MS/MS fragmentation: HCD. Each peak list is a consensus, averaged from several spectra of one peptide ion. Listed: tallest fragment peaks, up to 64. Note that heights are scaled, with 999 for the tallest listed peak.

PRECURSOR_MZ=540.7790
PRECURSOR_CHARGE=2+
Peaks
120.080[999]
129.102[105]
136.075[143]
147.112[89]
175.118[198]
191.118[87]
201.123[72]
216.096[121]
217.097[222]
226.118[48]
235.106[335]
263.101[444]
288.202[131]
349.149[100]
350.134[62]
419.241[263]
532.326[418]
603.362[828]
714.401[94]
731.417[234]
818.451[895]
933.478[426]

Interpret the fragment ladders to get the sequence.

The precursor ion (m/z 540.7790, charge 2+) has a neutral mass of 1079.543 Da.

y ladder, read from the C-terminal end, beginning with water plus a proton (19.018):
y1 175.118: +156.100 = R
y2 288.202: +113.084 = L/I
y3 419.241: +131.039 = M
y4 532.326: +113.085 = L/I
y5 603.362: +71.036 = A
y6 731.417: +128.055 = Q
y7 818.451: +87.034 = S
y8 933.478: +115.027 = D
Remainder from the last y ion to MH+: 147.07 = F

For the b series, read from the N-terminus and start from a proton (1.007):
b2 263.101: +262.094 = a mass that would fit D + F, or M + M
b3 350.134: +87.033 = S

FDSQALMLR is the matched peptide, and its calculated mass is 1079.543 Da. The ladders do not distinguish L from I.

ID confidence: firm
Fragment matches:
ion	m/z
imm F	120.080
y7+	818.451
y5+	603.362
b2+	263.101
y8+	933.478
y4+	532.326
a2+	235.106
y3+	419.241
y6+	731.417
y1+	175.118
y2+	288.202
internal SQ	216.096
b3+	350.134